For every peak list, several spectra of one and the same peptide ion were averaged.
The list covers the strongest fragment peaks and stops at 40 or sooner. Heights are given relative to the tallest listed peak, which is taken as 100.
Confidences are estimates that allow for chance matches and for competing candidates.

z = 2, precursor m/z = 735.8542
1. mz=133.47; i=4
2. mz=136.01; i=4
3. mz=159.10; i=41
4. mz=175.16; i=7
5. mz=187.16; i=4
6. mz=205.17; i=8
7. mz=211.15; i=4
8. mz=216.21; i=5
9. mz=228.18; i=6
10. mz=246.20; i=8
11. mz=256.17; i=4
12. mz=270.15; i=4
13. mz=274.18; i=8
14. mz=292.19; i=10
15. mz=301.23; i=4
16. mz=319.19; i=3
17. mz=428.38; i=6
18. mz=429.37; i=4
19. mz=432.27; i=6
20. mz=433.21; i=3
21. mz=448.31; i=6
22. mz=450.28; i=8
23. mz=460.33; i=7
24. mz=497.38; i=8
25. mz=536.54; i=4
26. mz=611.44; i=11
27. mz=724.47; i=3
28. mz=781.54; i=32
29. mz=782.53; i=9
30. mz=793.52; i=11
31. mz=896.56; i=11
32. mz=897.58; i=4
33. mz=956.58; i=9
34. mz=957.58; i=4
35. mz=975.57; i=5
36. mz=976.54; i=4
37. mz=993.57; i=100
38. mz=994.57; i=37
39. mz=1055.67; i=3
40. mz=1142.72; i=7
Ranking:
- FGSWPDGLYSSVR, 99%
Molecular formula: C68H95N17O20
Theoretical neutral mass: 1469.6939 Da
Explained intensity: 75%
Matched peaks:
m/z 136.01: Y immonium
m/z 159.10: W immonium
m/z 175.16: y1
m/z 187.16: b2-H2O
m/z 205.17: b2
m/z 256.17: y2-H2O
m/z 292.19: b3
m/z 448.31: y4
m/z 450.28: a4
m/z 460.33: b4-H2O
m/z 497.38: y9^2
m/z 611.44: y5
m/z 724.47: y6
m/z 781.54: y7
m/z 782.53: y7 isotope
m/z 896.56: y8
m/z 897.58: y8 isotope
m/z 975.57: y9-H2O
m/z 993.57: y9
m/z 994.57: y9 isotope

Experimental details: The specimen is from Zea mays. Fragmentation was done with HCD. Fragment tolerance: 0.5 m/z.